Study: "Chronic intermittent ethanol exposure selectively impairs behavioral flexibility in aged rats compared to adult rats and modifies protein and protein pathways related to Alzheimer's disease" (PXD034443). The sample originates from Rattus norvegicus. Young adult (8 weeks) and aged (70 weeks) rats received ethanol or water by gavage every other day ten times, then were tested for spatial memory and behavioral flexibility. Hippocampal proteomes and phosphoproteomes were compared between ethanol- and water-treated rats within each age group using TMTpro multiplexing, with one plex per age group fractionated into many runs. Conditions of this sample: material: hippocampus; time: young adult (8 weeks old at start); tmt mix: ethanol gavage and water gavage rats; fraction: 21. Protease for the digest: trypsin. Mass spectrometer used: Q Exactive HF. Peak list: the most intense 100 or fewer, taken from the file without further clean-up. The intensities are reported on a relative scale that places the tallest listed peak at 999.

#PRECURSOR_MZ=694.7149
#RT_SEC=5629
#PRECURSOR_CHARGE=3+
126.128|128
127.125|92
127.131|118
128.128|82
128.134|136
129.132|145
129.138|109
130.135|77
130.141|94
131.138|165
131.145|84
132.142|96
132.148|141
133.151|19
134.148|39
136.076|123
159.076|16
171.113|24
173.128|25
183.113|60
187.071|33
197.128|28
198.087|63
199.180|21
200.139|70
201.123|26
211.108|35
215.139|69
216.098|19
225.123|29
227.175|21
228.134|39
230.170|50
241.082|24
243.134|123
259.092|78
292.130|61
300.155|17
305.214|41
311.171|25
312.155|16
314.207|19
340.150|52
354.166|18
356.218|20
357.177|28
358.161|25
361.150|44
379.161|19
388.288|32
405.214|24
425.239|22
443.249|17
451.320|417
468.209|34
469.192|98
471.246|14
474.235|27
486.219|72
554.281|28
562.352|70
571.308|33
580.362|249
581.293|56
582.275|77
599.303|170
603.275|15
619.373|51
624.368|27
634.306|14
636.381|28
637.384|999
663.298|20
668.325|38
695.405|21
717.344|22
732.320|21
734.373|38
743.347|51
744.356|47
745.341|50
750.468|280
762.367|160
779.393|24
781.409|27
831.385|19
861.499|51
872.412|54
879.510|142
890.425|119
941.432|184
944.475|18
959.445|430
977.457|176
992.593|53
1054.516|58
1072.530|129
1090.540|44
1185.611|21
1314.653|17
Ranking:
1. QVEELYQSLLELGEK[TMTpro] (prob. 0.99)
Modifications: a TMTpro tag on K15
Chemical formula: C87[13C]7H153N19[15N]2O31
Mass error: +0.6 ppm
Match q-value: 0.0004
Observed mass: 2081.123 Da
Residues the ladder does not order: Q1-V2
Peaks accounted for: y3 637.384 | b8-18 959.445 | y1 451.320 | y4 750.468 | y2 580.362 | b8 977.457 | b5 599.303 | tag reporter 131.138 | b6 762.367 | tag reporter 129.132 | y5 879.510 | tag reporter 132.148 | tag reporter 128.134 | b9-18 1072.530 | tag reporter 126.128 | internal EL 243.134 | immonium Y 136.076 | b7 890.425 | tag reporter 127.131 | tag reporter 129.138 | b4-17 469.192 | tag reporter 132.142 | tag reporter 130.141 | tag reporter 127.125 | tag reporter 131.145 | tag reporter 128.128 | internal EE 259.092 | tag reporter 130.135 | b5-17 582.275 | b4 486.219 | a2 200.139 | y2-18 562.352 | internal EL-28 215.139 | internal QS-18 198.087 | internal YQ 292.130 | internal SL-18 183.113 | b5-18 581.293 | b7-18 872.412 | y6 992.593 | b3-17 340.150 | y3-18 619.373 | y5-18 861.499 | b6-17 745.341 | b9 1090.540 | internal YQS-18 361.150 | tag ion 305.214 | b2 228.134 | tag reporter 134.148 | a6 734.373 | b2-17 211.108 | b4-18 468.209 | a5 571.308 | internal GE 187.071 | internal EL-18 225.123 | b3 357.177 | internal SL 201.123 | internal SL-28 173.128 | internal VEE 358.161 | internal LYQ 405.214 | internal LG 171.113 | internal EE-18 241.082 | internal LL-28 199.180 | internal LL 227.175 | b10-18 1185.611 | internal LLE 356.218 | internal QS 216.098 | internal SLL 314.207 | tag reporter 133.151 | internal YQS 379.161 | b11-18 1314.653 | internal ELG 300.155 | internal SLLE 443.249 | internal GE-28 159.076 | internal VEEL 471.246